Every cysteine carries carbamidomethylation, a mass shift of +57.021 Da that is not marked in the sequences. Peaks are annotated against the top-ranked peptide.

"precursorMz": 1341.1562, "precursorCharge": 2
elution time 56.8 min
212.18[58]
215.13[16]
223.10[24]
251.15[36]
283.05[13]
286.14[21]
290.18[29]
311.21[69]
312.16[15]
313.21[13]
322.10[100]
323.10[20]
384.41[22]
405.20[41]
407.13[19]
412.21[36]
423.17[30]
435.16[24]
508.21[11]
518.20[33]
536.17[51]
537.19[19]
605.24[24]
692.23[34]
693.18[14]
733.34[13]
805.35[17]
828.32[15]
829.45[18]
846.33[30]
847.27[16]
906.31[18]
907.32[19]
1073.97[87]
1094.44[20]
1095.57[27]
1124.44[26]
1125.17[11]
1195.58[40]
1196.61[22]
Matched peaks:
- a2+, 223.10
- b2+, 251.15
- y2+, 290.18
- b3+, 322.10
- y3+, 405.20
- a4+, 407.13
- b4+, 435.16
- a5+, 508.21
- y4+, 518.20
- b5+, 536.17
- b5+ iso1, 537.19
- y5+, 605.24
- y6+, 692.23
- y6+ iso1, 693.18
- y7+, 805.35
- b8-H2O+, 828.32
- b8-NH3+, 829.45
- b8+, 846.33
- b8+ iso1, 847.27
- y8+, 906.31
- y20++, 1073.97
- y10+, 1094.44
- y11+, 1195.58
- y11+ iso1, 1196.61
Assignment: SYAITPNVPEAETLTGMTISSLDDR
Confidence: 99%
Mods: none; Formula: C114H185N29O43S; Monoisotopic mass: 2680.2902 Da; Precursor mass error: +2.9 ppm; Explained intensity: 64%; Bonds covered: 14 of 24; Protein match: Hydroxymethylpyrimidine/phosphomethylpyrimidine kinase (thiD, O31620); Organism: Bacillus subtilis; Neutral mass: 2680.298 Da; Order taken from the database: S1-Y2, P6-V8, P9-L14, G16-M17, D24-R25

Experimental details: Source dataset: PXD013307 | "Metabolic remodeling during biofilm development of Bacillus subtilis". The biological material was derived from Bacillus subtilis subsp. subtilis NCIB 3610 = ATCC 6051 = DSM 10. Digestion enzyme: trypsin. MS/MS fragmentation: HCD. Fragment tolerance: 0.5 m/z.